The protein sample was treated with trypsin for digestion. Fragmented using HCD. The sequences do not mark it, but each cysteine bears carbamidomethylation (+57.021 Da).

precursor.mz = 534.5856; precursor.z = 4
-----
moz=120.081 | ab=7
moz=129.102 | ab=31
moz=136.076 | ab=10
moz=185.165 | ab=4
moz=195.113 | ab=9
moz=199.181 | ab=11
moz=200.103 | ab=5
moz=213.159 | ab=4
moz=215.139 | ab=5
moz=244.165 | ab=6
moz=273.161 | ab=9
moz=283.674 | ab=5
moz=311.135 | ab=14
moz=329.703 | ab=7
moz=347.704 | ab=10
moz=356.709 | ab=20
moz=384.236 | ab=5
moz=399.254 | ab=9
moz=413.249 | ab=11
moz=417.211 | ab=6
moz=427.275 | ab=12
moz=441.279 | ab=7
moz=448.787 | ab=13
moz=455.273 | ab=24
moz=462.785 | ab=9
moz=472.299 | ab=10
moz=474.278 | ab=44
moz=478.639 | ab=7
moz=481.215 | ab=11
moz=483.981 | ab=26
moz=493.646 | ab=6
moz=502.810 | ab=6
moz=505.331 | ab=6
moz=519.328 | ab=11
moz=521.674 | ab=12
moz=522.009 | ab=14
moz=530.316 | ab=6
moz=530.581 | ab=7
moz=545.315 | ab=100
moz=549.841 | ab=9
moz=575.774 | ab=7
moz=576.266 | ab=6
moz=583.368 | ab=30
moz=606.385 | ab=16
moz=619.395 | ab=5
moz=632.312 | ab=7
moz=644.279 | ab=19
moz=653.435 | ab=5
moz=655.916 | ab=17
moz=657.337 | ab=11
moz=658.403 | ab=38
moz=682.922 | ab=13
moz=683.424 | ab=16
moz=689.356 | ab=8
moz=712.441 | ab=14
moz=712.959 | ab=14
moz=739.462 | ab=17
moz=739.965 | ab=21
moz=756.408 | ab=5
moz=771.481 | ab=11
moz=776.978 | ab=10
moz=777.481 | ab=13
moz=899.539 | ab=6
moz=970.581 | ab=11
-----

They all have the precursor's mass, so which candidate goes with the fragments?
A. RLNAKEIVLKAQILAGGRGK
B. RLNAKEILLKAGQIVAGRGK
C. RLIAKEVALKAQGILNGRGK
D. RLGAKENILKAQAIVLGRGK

Candidate A: RLNAKEIVLKAQILAGGRGK. b and y ion matches: 21 for A, 7 for B, 1 for C and 0 for D.

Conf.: 0.99
Peak identities: 474.278 [y5] | 545.315 [y6] | 273.161 [y6^2+] | 658.403 [y7] | 329.703 [y7^2+] | 771.481 [y8] | 899.539 [y9] | 970.581 [y10] | 549.841 [y11^2+] | 606.385 [y12^2+] | 655.916 [y13^2+] | 776.978 [y15^2+] | 384.236 [b3] | 455.273 [b4] | 583.368 [b5] | 356.709 [b6^2+] | 413.249 [b7^2+] | 462.785 [b8^2+] | 519.328 [b9^2+] | 682.922 [b12^2+] | 739.462 [b13^2+] | 129.102 [y1-H2O] | 283.674 [b5-NH3^2+] | 347.704 [b6-H2O^2+] | 427.275 [a4] | 712.441 [p^3+] | 185.165 [IV-CO internal] | 200.103 [AQ internal] | 213.159 [IV internal] | 441.279 [LKAQ internal] | 683.424 [b12^2+ isotope] | 739.965 [b13^2+ isotope] | 777.481 [y15^2+ isotope]